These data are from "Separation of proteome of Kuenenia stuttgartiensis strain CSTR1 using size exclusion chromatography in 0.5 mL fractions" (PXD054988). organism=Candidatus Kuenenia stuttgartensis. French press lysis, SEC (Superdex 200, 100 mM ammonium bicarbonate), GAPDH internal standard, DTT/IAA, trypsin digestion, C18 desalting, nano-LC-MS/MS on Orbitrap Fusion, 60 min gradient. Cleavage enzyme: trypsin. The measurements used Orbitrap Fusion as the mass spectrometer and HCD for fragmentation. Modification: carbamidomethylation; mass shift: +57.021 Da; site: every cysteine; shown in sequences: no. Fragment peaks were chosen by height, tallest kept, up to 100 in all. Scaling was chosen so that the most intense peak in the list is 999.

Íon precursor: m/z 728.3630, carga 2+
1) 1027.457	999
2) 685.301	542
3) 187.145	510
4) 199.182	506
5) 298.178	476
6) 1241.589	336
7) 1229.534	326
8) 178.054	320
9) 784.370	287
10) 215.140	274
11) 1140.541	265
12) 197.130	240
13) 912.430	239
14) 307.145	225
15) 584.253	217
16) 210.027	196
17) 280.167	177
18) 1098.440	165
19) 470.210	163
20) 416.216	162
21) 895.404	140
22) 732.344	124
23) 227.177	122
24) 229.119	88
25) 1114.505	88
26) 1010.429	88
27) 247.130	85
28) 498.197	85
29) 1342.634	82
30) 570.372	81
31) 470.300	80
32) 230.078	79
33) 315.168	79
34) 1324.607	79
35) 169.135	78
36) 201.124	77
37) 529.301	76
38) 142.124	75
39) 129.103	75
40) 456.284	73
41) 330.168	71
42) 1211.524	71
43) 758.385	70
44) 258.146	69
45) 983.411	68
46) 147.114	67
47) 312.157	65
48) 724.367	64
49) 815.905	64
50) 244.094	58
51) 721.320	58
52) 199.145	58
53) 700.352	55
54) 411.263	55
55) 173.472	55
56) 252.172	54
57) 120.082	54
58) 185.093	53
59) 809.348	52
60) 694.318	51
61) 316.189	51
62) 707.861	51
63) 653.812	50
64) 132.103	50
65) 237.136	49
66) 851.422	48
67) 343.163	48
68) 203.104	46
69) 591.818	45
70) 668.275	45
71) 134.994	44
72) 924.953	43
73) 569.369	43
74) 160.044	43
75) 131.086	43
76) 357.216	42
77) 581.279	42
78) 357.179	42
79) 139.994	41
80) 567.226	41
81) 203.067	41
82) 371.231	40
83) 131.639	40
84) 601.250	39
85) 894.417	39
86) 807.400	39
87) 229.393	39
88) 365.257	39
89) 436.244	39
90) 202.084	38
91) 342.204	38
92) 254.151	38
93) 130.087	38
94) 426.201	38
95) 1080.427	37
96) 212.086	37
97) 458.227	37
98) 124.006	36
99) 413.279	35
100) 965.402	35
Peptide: LTTIDQVTNYCK
Reliability: 99%
Error: +2.7 ppm; Explained intensity: 55%; Bonds covered: 11 of 11; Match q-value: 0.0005; Protein: Nitrogen fixation protein NifU (nifU, Q1Q2D7); Protein's organism: Kuenenia stuttgartiensis; Neutral mass: 1454.711 Da; Residues the ladder does not order: none
Peak annotations: y1-H2O = 129.103, y1-NH3 = 130.087, y1 = 147.114, internal-TT-H2O = 185.093, a2 = 187.145, b2-H2O = 197.130, internal-VT = 201.124, internal-TT = 203.104, b2 = 215.140, internal-ID = 229.119, internal-DQ = 244.094, b3-H2O = 298.178, y2 = 307.145, internal-TID-H2O = 312.157, internal-VTN = 315.168, b3 = 316.189, internal-TID = 330.168, internal-DQV = 343.163, internal-IDQ = 357.179, b4-H2O = 411.263, internal-TIDQ = 458.227, y3 = 470.210, y4-NH3 = 567.226, y4 = 584.253, y5-NH3 = 668.275, y5 = 685.301, y6 = 784.370, y7-H2O = 894.417, y7-NH3 = 895.404, y7 = 912.430, y8-NH3 = 1010.429, y8 = 1027.457, y9 = 1140.541, y10 = 1241.589, y11 = 1342.634